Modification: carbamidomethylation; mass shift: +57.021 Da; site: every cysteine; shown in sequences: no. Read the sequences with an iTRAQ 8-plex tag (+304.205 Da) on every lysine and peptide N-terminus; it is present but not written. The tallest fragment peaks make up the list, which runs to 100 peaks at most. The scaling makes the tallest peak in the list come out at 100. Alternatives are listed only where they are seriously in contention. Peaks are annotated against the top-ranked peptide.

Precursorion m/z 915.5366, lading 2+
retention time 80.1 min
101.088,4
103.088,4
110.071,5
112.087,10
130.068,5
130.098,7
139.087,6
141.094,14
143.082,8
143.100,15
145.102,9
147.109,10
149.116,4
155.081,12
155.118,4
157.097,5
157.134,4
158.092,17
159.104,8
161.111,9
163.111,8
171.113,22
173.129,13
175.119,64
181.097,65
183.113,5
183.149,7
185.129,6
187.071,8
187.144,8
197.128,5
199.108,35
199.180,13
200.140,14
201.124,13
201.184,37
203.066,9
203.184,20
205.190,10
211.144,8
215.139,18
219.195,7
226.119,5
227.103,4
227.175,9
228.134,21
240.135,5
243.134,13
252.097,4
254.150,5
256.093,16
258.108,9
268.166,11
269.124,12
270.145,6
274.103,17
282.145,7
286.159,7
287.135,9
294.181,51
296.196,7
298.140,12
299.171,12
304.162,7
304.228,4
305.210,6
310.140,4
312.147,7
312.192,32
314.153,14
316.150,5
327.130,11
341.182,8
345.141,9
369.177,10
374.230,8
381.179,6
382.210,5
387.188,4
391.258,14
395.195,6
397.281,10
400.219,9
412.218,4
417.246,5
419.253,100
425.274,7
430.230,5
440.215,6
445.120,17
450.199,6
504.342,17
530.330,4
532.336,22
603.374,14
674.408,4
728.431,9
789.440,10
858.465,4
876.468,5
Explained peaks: y1 = 175.119, y2 = 304.162, y3 = 417.246, y4 = 530.330, y6 = 728.431, b1 = 419.253, b2 = 532.336, b3 = 603.374, b4 = 674.408, b5 = 789.440, b6 = 876.468, y1-NH3 = 158.092, y2-NH3 = 287.135, y3-NH3 = 400.219, b6-H2O = 858.465, a1 = 391.258, a2 = 504.342, int(ADS-H2O) = 256.093, int(AAD) = 258.108, int(ADS) = 274.103, int(LPT-H2O) = 294.181, int(DSL-H2O) = 298.140, int(LPT) = 312.192, int(DSL) = 316.150, int(AADS) = 345.141, int(ADSL) = 387.188, int(LLPT) = 425.274, immonium R-NH3 = 112.087, whole tag = 305.210
Sequence: NLAADSLLPTLLER
Posterior probability: 0.99
Calculated monoisotopic mass: 1829.0565 Da
Mass error: +1.2 ppm
Intensity explained: 41%
Backbone bonds with an ion: 11 of 13
Source protein: Dedicator of cytokinesis 6 (Dock6, A0A8I6ANH8)

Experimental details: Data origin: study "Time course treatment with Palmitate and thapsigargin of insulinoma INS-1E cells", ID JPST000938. The biological material was derived from Rattus rattus. Recorded for this sample: material: INS-1E insulinoma cells; strain: INS-1E. Protein cleavage by trypsin. Which instrument and fragmentation? LTQ Orbitrap Velos and HCD.